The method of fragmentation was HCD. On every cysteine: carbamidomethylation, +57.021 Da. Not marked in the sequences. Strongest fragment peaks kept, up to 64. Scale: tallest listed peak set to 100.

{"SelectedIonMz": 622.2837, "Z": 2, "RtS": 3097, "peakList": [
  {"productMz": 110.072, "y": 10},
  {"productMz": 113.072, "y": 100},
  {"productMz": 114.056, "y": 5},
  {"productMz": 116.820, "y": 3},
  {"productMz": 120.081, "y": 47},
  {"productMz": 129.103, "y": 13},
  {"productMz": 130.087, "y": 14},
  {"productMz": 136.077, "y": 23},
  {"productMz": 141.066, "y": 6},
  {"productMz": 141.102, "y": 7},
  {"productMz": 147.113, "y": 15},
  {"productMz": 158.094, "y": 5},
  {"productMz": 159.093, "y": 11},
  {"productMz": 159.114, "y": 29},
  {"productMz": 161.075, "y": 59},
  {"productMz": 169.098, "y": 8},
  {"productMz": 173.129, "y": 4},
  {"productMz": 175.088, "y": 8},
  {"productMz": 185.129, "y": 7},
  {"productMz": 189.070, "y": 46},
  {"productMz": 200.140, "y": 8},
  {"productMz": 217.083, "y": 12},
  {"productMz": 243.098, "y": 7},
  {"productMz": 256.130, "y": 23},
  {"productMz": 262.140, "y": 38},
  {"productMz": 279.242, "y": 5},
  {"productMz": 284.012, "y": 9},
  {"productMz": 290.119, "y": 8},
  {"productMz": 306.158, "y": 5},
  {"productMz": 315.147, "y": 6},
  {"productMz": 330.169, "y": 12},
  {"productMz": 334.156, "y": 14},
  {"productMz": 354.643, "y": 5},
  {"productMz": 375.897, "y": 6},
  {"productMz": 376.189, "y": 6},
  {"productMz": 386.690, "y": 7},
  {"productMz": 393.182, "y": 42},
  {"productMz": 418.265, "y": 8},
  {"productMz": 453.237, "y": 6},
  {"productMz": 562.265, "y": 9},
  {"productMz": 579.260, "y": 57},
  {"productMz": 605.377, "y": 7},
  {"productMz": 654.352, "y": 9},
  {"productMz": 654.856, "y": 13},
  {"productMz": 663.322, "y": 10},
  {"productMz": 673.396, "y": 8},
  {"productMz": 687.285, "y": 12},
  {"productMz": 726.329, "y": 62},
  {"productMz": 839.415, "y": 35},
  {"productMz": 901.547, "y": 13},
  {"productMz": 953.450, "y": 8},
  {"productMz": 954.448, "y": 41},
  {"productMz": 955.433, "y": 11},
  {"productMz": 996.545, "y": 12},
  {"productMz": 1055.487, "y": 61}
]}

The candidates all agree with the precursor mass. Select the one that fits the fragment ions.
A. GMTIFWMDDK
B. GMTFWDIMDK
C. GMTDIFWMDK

Option C.

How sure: 0.99
Marked peaks: 120.081 imm. F, 129.103 y(1)-H2O, 130.087 y(1)-NH3, 147.113 y(1), 159.093 imm. W, 161.075 a(2), 189.070 b(2), 217.083 int. TD, 262.140 y(2), 290.119 b(3), 330.169 int. TDI, 334.156 int. FW, 376.189 int. DIF, 393.182 y(3), 562.265 int. DIFW, 579.260 y(4), 726.329 y(5), 839.415 y(6), 954.448 y(7), 1055.487 y(8)